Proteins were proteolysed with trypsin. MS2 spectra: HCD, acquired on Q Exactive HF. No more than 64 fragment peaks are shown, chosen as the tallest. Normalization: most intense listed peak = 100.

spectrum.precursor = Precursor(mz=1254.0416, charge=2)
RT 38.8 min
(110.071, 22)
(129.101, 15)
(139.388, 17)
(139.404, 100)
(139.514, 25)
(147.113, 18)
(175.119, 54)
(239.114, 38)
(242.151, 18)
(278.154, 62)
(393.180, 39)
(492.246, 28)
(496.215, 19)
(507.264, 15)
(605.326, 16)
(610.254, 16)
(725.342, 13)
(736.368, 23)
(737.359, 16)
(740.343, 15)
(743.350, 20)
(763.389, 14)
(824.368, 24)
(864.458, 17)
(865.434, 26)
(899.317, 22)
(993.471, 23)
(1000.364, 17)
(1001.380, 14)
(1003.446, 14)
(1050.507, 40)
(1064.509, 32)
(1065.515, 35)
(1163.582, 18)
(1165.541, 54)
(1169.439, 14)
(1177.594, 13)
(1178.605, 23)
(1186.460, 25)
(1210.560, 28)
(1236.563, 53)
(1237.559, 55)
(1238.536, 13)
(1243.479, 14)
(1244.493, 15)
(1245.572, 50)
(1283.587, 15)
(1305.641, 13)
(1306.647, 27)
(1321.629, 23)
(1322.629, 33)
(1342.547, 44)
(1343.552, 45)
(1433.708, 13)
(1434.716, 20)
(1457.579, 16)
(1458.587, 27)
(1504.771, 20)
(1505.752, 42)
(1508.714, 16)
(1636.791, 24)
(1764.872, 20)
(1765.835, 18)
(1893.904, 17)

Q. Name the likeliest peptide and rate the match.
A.
  HTQENC(+57.02)ETWGVN(+0.98)GETGTLVDMK, confident

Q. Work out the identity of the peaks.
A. 147.11 is y1, 278.15 is y2, 393.18 is y3, 492.25 is y4, 605.33 is y5, 763.39 is y7, 864.46 is y8, 1050.51 is y10, 1165.54 is y11, 1321.63 is y13, 239.11 is b2, 496.22 is b4, 610.25 is b5, 899.32 is b7, 1000.36 is b8, 1186.46 is b9, 1243.48 is b10, 1342.55 is b11, 1457.58 is b12, 129.10 is y1-H2O, 1169.44 is b9-NH3, 110.07 is imm. H, 1244.49 is b10 M+1, 1322.63 is y13 M+1, 1343.55 is b11 M+1, 1458.59 is b12 M+1

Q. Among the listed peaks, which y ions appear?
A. y1, y2, y3, y4, y5, y7, y8, y10, y11 and y13.